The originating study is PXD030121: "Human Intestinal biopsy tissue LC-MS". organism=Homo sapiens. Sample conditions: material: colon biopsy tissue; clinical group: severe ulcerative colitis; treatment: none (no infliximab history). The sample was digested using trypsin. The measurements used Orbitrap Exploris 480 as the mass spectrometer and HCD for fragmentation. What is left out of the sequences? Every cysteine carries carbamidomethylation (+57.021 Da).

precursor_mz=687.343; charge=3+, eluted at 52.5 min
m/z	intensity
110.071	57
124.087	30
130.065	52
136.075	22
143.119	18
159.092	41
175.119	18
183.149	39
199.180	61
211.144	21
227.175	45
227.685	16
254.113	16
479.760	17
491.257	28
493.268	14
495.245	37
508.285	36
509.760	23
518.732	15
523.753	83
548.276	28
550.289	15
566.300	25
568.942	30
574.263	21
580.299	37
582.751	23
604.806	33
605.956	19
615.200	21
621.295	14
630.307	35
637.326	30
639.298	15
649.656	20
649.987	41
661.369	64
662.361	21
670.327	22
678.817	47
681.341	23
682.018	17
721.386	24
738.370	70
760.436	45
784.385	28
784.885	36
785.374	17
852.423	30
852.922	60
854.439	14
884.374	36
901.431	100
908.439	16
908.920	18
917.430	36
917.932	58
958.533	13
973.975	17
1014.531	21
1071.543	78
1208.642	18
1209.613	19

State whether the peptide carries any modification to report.
No.

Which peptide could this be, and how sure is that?
LLEHVEMHGLYTEGLYR (firm, 99%)

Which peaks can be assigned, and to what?
Imm-H 110.071, Imm-Y 136.075, y1 175.119, a2 199.180, b2 227.175, y4-NH3 491.257, b4 493.268, b8 2+ 495.245, y4 508.285, b9 2+ 523.753, y14 3+ 568.942, b10 2+ 580.299, y10 2+ 604.806, y5 637.326, y11 2+ 670.327, prec-H2O 3+ 681.341, b6 721.386, y6 738.370, y13 2+ 784.385, y13 2+ 13C 784.885, b7 852.423, y14 2+ 852.922, y7 901.431, y15-H2O 2+ 908.439, y15-NH3 2+ 908.920, y15 2+ 917.430, y15 2+ 13C 917.932, y16 2+ 973.975, y8 1014.531, y9 1071.543